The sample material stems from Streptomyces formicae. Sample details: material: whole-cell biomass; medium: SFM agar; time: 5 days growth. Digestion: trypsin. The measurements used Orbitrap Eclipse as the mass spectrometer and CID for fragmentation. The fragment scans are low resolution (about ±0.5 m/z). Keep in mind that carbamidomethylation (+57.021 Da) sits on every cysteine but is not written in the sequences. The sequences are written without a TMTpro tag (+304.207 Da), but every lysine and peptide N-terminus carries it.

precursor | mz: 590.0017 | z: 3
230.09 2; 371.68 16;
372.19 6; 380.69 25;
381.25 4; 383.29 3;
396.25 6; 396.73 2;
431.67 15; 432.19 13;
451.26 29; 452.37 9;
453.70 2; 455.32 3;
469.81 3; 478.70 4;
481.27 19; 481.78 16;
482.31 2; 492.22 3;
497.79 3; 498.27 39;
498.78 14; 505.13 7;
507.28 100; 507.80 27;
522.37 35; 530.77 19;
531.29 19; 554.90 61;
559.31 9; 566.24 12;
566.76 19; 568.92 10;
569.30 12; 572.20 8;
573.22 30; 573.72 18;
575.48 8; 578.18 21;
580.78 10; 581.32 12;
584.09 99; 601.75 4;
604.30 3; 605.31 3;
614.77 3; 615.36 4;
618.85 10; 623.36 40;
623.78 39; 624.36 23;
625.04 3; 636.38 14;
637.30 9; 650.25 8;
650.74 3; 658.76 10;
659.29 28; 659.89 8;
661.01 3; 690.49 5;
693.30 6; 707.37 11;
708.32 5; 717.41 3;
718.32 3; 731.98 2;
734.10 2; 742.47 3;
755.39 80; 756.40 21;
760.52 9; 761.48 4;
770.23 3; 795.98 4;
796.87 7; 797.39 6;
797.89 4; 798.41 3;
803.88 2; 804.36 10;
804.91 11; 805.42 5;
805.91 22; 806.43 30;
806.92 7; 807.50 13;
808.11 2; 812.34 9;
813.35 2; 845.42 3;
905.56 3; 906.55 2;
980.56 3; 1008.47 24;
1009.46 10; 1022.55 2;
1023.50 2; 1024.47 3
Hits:
1. FSTDGPVHTAK: 99%
Modifications: only the fixed ones
Molecular formula: C67[13C]14H128N16[15N]4O23
Monoisotopic mass: 1766.9812 Da
Intensity explained: 46%
Backbone bonds with an ion: 7 of 10
Measured neutral mass: 1766.983 Da
Residues whose order the peaks leave open: S2-D4, P6-V7
Fragment matches:
451.26: y1 +K
522.37: y2 +A
623.36: y3 +T
760.52: y4 +H
380.69: y4 2+
507.28: y7 2+ +GPV
658.76: y10 2+ +STD
755.39: b4
812.34: b5 +G
1008.47: b7 +PV
573.22: b8 2+ +H
623.78: b9 2+ +T
742.47: y4-H2O
498.27: y7-H2O 2+
584.09: precursor-H2O 3+
452.37: y1 M+1
756.40: b4 M+1
761.48: y4 M+1
813.35: b5 M+1
1009.46: b7 M+1